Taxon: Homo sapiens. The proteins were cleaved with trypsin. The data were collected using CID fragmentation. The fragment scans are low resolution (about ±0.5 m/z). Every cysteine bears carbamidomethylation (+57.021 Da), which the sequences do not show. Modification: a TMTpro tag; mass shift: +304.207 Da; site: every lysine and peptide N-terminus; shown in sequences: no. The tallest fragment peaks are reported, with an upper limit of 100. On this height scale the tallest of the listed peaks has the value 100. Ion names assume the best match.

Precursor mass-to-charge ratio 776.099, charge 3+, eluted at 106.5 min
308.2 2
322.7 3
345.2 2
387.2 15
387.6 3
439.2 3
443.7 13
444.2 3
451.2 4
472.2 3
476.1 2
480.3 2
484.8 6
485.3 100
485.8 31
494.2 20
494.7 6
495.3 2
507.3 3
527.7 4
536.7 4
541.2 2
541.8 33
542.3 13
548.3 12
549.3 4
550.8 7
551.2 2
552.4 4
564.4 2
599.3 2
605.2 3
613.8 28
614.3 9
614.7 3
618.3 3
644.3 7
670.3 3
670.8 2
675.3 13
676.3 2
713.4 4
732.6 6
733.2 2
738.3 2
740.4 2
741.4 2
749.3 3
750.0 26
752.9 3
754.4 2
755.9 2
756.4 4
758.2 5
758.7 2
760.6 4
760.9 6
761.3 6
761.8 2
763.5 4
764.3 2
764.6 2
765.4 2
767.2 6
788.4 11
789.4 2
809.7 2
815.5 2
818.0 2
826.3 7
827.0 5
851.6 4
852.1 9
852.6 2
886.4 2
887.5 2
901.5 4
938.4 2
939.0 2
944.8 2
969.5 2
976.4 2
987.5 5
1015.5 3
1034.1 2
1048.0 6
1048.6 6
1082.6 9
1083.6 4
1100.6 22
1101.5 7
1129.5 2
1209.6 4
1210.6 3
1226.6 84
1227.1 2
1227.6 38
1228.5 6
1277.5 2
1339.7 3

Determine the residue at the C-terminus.
Arginine, i.e. R.

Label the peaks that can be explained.
345.2 (y3), 387.2 (b4++), 443.7 (b5++), 485.3 (b6-H2O++), 494.2 (b6++), 507.3 (b2), 541.8 (b7-H2O++), 613.8 (y11++), 618.3 (y5), 644.3 (b3), 670.3 (y12++), 675.3 (y6), 676.3 (y6 M+1), 713.4 (b10++), 788.4 (y7), 789.4 (y7 M+1), 886.4 (b5), 901.5 (y8), 969.5 (b6-H2O), 987.5 (b6), 1015.5 (y9), 1048.0 (b16++), 1082.6 (b7-H2O), 1083.6 (b7-H2O M+1), 1100.6 (b7), 1101.5 (b7 M+1), 1226.6 (y11), 1339.7 (y12)

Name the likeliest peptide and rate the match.
TTHELTIPNNLIGCIIGR (0.99)

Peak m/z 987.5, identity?
m/z 987.5: b6, the first 6 residues (TTHELT), charge 1+.

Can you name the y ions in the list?
y3, y5, y6, y7, y8, y9, y11 and y12.